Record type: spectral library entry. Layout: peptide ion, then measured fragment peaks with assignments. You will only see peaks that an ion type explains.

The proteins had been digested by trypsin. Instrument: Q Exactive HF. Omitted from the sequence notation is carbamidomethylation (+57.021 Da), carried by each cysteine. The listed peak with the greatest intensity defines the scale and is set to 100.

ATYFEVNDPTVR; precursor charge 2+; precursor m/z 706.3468
173.091[4.0%](b2) 175.118[59.4%](y1)
201.123[4.1%](int(TV)) 283.142[17.1%](int(YF-28))
311.138[8.9%](int(YF)) 318.144[32.7%](b3-18)
472.286[100.0%](y4) 701.353[36.7%](y6)
800.423[48.4%](y7) 929.464[50.8%](y8)
1076.532[43.1%](y9)
Conf.: 99%

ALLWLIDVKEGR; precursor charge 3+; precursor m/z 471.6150
157.133[100.0%](a2) 159.091[10.1%](immonium W)
175.119[10.0%](y1) 185.128[54.4%](b2)
199.180[34.5%](int(LL-28)) 227.175[14.5%](int(LL))
232.140[4.4%](y2) 272.175[52.3%](int(LW-28))
294.676[5.3%](y5^2) 300.169[73.0%](int(LW))
361.182[10.4%](y3) 408.731[19.2%](y7^2)
413.253[5.1%](int(LLW)) 465.273[40.2%](y8^2)
489.277[24.2%](y4) 558.313[38.8%](y9^2)
588.345[25.4%](y5) 614.853[18.6%](y10^2)
703.370[57.6%](y6) 816.454[54.0%](y7)
929.539[38.4%](y8)
Conf.: 99%